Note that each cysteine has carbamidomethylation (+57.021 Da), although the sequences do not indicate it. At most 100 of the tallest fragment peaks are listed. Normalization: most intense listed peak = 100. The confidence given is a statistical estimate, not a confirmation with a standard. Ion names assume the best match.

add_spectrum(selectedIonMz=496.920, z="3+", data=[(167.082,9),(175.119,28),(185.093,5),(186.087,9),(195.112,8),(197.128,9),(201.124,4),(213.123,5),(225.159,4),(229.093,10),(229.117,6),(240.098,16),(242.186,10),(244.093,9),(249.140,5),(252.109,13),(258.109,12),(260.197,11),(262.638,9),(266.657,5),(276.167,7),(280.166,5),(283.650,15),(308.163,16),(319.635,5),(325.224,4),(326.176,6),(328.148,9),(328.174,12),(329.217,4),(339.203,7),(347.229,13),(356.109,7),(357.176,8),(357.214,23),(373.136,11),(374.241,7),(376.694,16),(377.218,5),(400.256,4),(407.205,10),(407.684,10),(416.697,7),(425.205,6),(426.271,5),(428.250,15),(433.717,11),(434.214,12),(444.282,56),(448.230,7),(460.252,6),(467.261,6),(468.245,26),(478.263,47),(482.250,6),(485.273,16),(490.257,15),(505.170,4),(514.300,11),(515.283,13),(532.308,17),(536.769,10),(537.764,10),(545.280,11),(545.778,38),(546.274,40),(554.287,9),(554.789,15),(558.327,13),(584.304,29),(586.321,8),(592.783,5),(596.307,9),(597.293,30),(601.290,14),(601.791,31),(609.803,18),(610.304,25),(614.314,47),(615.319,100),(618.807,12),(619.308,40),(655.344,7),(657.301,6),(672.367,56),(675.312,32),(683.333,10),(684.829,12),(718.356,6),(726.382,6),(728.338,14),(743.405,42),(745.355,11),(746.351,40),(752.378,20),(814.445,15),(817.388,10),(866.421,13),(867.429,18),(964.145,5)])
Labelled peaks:
260.197 y(2) +LK
347.229 y(3) +S
444.282 y(4) +P
558.327 y(5) +N
672.367 y(6) +N
743.405 y(7) +A
814.445 y(8) +A
242.186 b(2) +KL
357.214 b(3) +D
428.250 b(4) +A
515.283 b(5) +S
675.312 b(6) +C
746.351 b(7) +A
817.388 b(8) +A
426.271 y(4)-H2O
655.344 y(6)-NH3
328.174 y(6)-NH3²⁺
726.382 y(7)-NH3
225.159 b(2)-NH3
339.203 b(3)-H2O
249.140 b(5)-H2O²⁺
657.301 b(6)-H2O
728.338 b(7)-H2O
329.217 a(3)
400.256 a(4)
718.356 a(7)
Proposed peptides: {"KLDASCAANNPSLK": "high"}
Backbone bonds with an ion: 11 of 13; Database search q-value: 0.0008; Protein match: Serine-protein kinase ATM (ATM, Q13315); Location: 2318-2331

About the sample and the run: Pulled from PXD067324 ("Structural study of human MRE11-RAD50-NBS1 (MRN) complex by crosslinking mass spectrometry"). The sample under study is from Homo sapiens. The sample: material: purified recombinant MRN complex with ATM and DNA; strain: Expi293F (expression host); treatment: BS3 crosslinking with 80 bp dsDNA, ATP and ATM; extract: in-gel trypsin digest. Proteolysis was carried out with trypsin. The spectra were recorded on Orbitrap Exploris 480. These are deconvoluted peaks, so an ion of higher charge, the precursor included, can appear at its 1+ m/z.